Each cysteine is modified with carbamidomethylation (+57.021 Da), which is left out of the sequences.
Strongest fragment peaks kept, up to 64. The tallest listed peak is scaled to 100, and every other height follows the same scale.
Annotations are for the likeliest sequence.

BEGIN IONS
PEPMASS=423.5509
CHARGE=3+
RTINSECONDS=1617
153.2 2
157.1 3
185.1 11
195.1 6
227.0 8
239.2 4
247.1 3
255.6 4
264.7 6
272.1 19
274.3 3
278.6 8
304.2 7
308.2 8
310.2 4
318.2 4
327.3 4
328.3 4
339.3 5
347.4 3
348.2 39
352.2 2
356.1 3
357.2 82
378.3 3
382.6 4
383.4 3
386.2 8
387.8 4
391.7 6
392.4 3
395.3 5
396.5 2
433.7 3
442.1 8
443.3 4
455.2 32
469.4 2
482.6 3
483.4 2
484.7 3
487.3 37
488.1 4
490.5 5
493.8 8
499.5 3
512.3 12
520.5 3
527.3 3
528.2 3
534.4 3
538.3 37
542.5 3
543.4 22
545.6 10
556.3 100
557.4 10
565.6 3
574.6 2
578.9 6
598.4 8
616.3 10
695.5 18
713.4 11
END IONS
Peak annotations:
- y1-H2O, 157.1
- b2, 195.1
- y2, 272.1
- b5 2+, 278.6
- b3, 308.2
- y6-H2O 2+, 348.2
- y6 2+, 357.2
- y3, 386.2
- b4, 455.2
- y4, 487.3
- y4 isotope, 488.1
- b5, 556.3
- b5 isotope, 557.4
- y5, 616.3
- y6, 713.4
Suggested sequence: HGIFTPETNPR
Estimated probability: 99%
Alternatives: none in contention
Mass error: -0.1 ppm
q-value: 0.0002
Residues the ladder does not order: H1-G2, P10-R11

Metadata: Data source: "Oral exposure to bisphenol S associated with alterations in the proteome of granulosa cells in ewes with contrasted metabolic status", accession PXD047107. Sample organism: Ovis aries. Sample conditions: strain: Ile-de-France; material: granulosa cells from preovulatory follicles; fraction: gel band 1. Protease used: trypsin. For these measurements the instrument was LTQ Orbitrap Velos. MS2 resolution: low (0.5 m/z tolerance).